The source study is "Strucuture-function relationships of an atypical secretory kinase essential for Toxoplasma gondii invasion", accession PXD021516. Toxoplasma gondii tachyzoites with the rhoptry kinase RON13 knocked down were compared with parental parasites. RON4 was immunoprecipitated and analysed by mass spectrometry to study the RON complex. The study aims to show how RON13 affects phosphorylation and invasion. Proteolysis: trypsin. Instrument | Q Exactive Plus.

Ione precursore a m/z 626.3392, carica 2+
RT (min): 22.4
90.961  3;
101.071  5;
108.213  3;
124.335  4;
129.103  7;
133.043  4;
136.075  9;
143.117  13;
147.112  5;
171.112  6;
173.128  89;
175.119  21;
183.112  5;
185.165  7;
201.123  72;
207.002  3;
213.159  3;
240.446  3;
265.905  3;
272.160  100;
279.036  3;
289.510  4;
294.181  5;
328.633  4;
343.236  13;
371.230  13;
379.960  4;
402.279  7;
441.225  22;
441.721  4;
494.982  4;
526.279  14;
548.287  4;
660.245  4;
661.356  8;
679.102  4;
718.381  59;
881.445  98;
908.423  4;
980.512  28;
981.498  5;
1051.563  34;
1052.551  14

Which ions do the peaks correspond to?
175.119 (y1), 402.279 (y3), 661.356 (y6), 718.381 (y7), 881.445 (y8), 441.225 (y8²⁺), 980.512 (y9), 526.279 (y10²⁺), 201.123 (b2), 272.160 (b3), 371.230 (b4), 183.112 (b2-H2O), 173.128 (a2), 343.236 (a4), 143.117 (int VA-CO), 171.112 (int VA), 136.075 (Imm-Y)

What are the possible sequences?
1) TVAVYGGSDVKR (near certain)

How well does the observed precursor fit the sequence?
The computed m/z is 626.3382; the error is therefore +1.6 ppm.

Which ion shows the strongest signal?
m/z 272.160 corresponds to b3, i.e. the first 3 residues (TVA), charge 1+.

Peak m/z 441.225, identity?
m/z 441.225, ion y8²⁺, the last 8 residues (YGGSDVKR), charge 2+.

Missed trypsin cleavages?
Yes, 1: after K11.